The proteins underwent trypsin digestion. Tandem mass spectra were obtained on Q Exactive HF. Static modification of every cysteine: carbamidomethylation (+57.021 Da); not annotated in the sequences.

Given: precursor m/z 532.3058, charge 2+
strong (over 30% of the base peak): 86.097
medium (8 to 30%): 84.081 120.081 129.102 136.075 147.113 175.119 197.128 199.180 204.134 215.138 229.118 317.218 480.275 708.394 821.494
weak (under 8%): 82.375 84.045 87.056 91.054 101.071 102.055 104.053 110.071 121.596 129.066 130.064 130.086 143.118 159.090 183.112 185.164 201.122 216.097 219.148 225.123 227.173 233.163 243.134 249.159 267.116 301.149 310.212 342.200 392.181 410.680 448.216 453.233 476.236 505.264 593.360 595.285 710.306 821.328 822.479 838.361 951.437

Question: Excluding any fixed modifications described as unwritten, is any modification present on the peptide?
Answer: No, none.

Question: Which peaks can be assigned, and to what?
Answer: 147.113 -> y1 +K | 204.134 -> y2 +G | 317.218 -> y3 +L | 593.360 -> y5 +LY | 708.394 -> y6 +D | 243.134 -> b2 +EI | 129.102 -> y1-H2O | 130.086 -> y1-NH3 | 225.123 -> b2-H2O | 453.233 -> b4-H2O | 102.055 -> a1 | 215.138 -> a2 | 199.180 -> II-CO internal | 201.122 -> ID-CO internal | 227.173 -> II internal | 229.118 -> ID internal | 342.200 -> IID internal | 392.181 -> DLY internal | 505.264 -> IDLY internal | 84.045 -> imm(E-H2O) | 84.081 -> imm(K-NH3) | 86.097 -> imm(L/I) | 136.075 -> imm(Y)

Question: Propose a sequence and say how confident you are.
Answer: EIIDLYLGK
Estimated probability: 0.99
Other contenders: none